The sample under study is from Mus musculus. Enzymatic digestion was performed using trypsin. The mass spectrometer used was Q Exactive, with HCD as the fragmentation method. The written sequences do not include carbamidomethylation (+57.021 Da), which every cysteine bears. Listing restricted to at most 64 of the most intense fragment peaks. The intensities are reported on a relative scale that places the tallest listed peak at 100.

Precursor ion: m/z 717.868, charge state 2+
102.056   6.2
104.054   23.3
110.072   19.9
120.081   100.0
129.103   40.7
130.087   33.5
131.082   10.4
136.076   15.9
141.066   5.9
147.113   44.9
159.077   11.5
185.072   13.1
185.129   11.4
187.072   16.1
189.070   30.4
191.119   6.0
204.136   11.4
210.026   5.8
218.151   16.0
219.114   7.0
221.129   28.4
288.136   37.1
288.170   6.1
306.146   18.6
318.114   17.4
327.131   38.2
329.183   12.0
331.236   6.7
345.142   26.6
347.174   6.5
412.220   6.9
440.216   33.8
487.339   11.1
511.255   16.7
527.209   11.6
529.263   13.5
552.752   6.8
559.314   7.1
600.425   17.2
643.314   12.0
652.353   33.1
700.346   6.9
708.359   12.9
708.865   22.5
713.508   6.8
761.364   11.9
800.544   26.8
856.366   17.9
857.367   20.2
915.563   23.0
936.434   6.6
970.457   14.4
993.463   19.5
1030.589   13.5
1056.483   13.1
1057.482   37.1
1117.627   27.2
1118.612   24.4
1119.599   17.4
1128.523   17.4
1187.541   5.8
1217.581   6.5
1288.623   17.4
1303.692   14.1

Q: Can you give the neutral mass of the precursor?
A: Multiplying (m/z − 1.00728) by 2 gives a neutral mass of 1433.721 Da.

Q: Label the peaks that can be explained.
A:
147.113 y(1)
218.151 y(2)
331.236 y(3)
487.339 y(4)
600.425 y(5)
713.508 y(6)
800.544 y(7)
915.563 y(8)
1030.589 y(9)
1117.627 y(10)
559.314 y(10) 2+
1303.692 y(12)
652.353 y(12) 2+
189.070 b(2)
318.114 b(3)
552.752 b(10) 2+
1217.581 b(11)
1288.623 b(12)
129.103 y(1)-H2O
130.087 y(1)-NH3
708.865 parent-H2O 2+
102.056 E immonium
104.054 M immonium

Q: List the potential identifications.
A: MGESDDSILRLAK
Est. probability: 0.99
Lower-ranked matches: none close

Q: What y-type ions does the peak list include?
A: y1, y2, y3, y4, y5, y6, y7, y8, y9, y10 and y12.

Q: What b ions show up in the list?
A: b2, b3, b10, b11 and b12.

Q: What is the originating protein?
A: Small ribosomal subunit protein eS21 (Rps21, Q9CQR2), residues 62 to 74 (not unique: other genes encoding it, 1).

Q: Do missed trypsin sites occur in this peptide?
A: Yes, 1; the enzyme did not cut after R10.